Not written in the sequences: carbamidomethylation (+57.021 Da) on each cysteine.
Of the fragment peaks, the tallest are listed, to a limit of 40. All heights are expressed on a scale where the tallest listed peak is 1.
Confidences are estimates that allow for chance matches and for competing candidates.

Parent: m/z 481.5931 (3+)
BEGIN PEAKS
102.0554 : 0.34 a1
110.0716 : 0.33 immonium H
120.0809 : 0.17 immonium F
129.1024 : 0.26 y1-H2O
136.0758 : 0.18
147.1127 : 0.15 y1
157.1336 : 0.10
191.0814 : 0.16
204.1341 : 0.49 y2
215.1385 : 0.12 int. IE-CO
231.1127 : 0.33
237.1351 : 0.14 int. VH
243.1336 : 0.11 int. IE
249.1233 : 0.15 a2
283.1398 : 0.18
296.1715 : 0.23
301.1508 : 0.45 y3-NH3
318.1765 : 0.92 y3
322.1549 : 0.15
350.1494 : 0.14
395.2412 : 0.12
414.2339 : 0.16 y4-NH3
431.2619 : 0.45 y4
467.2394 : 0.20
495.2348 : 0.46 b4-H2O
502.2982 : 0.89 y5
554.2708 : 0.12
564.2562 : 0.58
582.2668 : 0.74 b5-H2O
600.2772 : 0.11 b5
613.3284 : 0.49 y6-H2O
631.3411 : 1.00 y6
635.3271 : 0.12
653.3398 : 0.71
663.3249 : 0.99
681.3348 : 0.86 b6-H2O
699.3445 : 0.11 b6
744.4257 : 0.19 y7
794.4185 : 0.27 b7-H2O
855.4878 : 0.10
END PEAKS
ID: EFVHSVIEALNGK (prob. 0.99)
Elemental formula: C65H103N17O20
Bond coverage: 8 of 12
Measured neutral mass: 1441.757 Da
Residues the ladder does not order: E1-S5

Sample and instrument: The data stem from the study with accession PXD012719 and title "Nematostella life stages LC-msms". Source organism: Nematostella vectensis. The peptides come from proteins digested with trypsin. Data were collected on Q Exactive. Multiply charged fragments may be listed at their singly charged m/z, since the data were charge-deconvoluted.